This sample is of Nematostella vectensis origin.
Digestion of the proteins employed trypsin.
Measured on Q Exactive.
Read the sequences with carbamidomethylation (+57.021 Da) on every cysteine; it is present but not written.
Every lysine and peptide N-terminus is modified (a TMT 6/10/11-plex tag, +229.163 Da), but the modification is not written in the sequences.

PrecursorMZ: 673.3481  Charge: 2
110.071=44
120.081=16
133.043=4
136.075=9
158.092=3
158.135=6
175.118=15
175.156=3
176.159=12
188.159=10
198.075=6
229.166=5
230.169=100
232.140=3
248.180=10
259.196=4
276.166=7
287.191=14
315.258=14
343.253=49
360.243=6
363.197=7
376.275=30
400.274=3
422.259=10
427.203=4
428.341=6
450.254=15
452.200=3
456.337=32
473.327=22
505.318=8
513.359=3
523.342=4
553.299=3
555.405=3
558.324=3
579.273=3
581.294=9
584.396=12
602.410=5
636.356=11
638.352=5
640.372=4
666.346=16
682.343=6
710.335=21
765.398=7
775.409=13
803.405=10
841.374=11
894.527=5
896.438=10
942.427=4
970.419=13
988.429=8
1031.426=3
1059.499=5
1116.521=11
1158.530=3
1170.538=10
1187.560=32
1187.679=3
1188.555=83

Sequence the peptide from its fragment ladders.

The precursor m/z of 673.3481 at charge 2+ translates to a neutral mass of 1344.682 Da.

The y-ion series, read from the C-terminus, with a start of 19.018 (water plus a proton):
y1 376.275: +357.257 = K(+229.16)
y2 505.318: +129.043 = E
y3 636.356: +131.038 = M
y4 765.398: +129.042 = E
y5 896.438: +131.040 = M
y6 1059.499: +163.061 = Y
MH+ - last y ion: 286.19 = G with the terminal +229.16

Take a proton (1.007) as the start and read the b series from the N-terminus:
b1 287.191: +286.184 = G with the terminal +229.16
b2 450.254: +163.063 = Y
b3 581.294: +131.040 = M
b4 710.335: +129.041 = E
b5 841.374: +131.039 = M
b6 970.419: +129.045 = E
From the last b ion to the whole peptide (MH+, less water): 357.26 = K(+229.16)

GYMEMEK, calculated mass 1344.682 Da, is the peptide that was matched.

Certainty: 99%
Fragment assignments: 136.075 imm Y, 230.169 intact tag, 259.196 a1, 287.191 b1, 376.275 y1, 422.259 a2, 450.254 b2, 505.318 y2, 553.299 a3, 581.294 b3, 636.356 y3, 682.343 a4, 710.335 b4, 765.398 y4, 841.374 b5, 896.438 y5, 942.427 a6, 970.419 b6, 1059.499 y6